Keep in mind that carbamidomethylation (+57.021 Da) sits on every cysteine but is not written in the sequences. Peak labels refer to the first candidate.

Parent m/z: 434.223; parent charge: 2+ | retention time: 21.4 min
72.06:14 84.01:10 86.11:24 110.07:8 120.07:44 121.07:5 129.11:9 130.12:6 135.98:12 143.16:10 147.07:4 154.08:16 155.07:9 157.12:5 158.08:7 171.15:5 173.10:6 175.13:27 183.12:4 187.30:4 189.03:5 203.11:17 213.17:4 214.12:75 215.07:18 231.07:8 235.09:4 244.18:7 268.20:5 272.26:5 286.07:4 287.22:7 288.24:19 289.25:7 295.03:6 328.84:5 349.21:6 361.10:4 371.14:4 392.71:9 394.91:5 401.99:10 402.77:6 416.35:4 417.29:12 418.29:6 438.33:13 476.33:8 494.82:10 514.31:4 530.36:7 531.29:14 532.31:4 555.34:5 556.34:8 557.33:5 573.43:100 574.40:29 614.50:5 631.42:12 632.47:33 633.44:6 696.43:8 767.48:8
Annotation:
  175.13 y1 +R
  288.24 y2 +L
  476.33 y4 +ST
  573.43 y5 +P
  295.03 b2 +FM[+15.9949]
  157.12 y1-H2O
  158.08 y1-NH3
  555.34 y5-H2O
  556.34 y5-NH3
  86.11 immonium L/I
  574.40 y5 13C
Ranking:
1. FM[+15.9949]PSTLR	near certain
Chemical formula: C38H62N10O11S
Backbone bonds with an ion: 4 of 6

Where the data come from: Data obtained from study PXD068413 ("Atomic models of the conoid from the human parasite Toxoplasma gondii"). The sample analysed here came from Toxoplasma gondii. Digestion of the proteins employed trypsin. Measured on Orbitrap Eclipse. Fragment tolerance: 0.5 m/z.